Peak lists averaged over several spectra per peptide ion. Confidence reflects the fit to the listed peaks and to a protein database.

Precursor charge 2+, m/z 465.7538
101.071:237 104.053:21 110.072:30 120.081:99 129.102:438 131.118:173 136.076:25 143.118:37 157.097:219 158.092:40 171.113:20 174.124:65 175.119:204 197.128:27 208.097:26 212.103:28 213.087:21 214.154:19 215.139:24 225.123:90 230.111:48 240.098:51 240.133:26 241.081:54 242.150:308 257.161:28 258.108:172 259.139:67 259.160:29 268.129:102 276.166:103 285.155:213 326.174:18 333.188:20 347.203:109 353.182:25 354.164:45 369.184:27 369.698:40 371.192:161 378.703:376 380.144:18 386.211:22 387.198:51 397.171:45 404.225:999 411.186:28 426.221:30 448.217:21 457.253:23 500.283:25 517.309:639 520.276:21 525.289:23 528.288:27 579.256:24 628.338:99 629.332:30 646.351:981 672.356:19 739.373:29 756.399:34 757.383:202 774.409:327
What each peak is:
101.071  imm. Q
129.102  a1
143.118  LG-CO internal
157.097  b1
158.092  y1-NH3
171.113  LG internal
175.119  y1
212.103  GAT-H2O internal
230.111  GAT internal
240.098  QE-H2O internal
242.150  LGA internal
257.161  a2
258.108  QE internal
259.139  y2-NH3
259.160  y5++
268.129  b2-NH3
276.166  y2
285.155  b2
347.203  y3
353.182  QEL-H2O internal
371.192  QEL internal
378.703  y7-H2O++
386.211  y4-H2O
387.198  y4-NH3
397.171  b3-NH3
404.225  y4
500.283  y5-NH3
517.309  y5
628.338  y6-H2O
629.332  y6-H2O M+1
646.351  y6
757.383  y7-NH3
774.409  y7
Hits: {"[Carbamyl]-LQELGATR": "99%"}
Modified residues: carbamylation on the N-terminus
Monoisotopic mass: 929.4930 Da
Matched intensity: 85%
Bond coverage: 7 of 7
Protein's organism: Escherichia coli
Residues the ladder does not order: none

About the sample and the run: Source species: Escherichia coli. For these spectra the fragmentation method was HCD.